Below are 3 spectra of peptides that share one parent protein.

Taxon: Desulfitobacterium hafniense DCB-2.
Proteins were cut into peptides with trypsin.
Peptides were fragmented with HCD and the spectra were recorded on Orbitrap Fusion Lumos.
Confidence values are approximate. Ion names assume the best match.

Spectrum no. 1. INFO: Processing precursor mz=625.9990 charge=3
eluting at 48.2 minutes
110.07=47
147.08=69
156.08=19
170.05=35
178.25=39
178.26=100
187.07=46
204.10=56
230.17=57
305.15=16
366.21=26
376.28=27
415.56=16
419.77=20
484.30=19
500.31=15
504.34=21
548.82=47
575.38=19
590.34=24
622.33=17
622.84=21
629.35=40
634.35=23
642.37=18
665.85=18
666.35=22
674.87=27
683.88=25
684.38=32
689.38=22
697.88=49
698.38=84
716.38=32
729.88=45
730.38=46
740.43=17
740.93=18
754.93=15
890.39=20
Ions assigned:
imm H	110.07
y(1)	147.08
y(2)-17	187.07
y(2)	204.10
intact tag	230.17
y(3)	305.15
b(3)(2+)	419.77
b(4)(2+)	484.30
b(5)(2+)	548.82
b(6)(2+)	622.33
b(6)(2+)+i	622.84
b(7)(2+)	665.85
b(7)(2+)+i	666.35
b(8)(2+)	729.88
b(8)(2+)+i	730.38
Suggested sequence: (+229.16)-NHK(+229.16)EEM(+15.99)SQLTGQ, very strong

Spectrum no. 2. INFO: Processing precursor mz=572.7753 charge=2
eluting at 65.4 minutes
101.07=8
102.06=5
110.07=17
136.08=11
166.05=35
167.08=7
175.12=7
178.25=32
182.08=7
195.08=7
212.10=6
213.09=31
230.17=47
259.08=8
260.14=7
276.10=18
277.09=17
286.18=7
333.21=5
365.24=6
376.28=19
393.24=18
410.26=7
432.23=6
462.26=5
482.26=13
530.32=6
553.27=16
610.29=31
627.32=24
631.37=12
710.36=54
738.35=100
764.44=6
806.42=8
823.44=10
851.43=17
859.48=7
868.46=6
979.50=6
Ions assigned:
imm Q	101.07
y(1)-64	102.06
imm Y	136.08
y(1)	166.05
intact tag	230.17
y(2)-18	276.10
y(2)-17	277.09
a(1)	365.24
b(1)	393.24
b(2)	553.27
b(3)	610.29
a(4)	710.36
b(4)	738.35
a(5)	823.44
b(5)	851.43
b(6)	979.50
Suggested sequence: (+229.16)-YC(+57.02)GQLQM(+15.99), very strong

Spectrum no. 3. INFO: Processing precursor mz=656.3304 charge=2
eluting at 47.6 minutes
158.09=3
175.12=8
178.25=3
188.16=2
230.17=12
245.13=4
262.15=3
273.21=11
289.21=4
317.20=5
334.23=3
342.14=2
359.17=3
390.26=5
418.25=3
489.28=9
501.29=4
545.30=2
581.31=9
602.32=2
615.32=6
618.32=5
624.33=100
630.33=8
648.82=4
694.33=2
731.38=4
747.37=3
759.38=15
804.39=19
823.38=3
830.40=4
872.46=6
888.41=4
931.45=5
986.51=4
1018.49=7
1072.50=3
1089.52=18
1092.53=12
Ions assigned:
y(1)-17	158.09
y(1)	175.12
intact tag	230.17
y(2)-17	245.13
y(2)	262.15
a(1)	289.21
b(1)	317.20
y(3)-17	359.17
a(2)	390.26
b(2)	418.25
y(4)	489.28
b(3)-64	501.29
y(5)	618.32
precursor-64(2+)	624.33
b(4)-64	630.33
b(4)	694.33
y(6)	747.37
b(5)-64	759.38
b(5)	823.38
y(7)-64	830.40
b(6)-64	872.46
y(8)-64	931.45
b(7)-64	986.51
Suggested sequence: (+229.16)-STM(+15.99)Q(+0.98)ELNSR, very strong

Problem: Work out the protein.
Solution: Keratin, type I cytoskeletal 9 (KRT9, P35527, Homo sapiens).

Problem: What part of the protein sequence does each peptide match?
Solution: STMQELNSR (155-163), NHKEEMSQLTGQ (291-302), YCGQLQM (405-411).

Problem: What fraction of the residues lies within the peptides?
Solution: 28 of 623 amino acid residues (4%).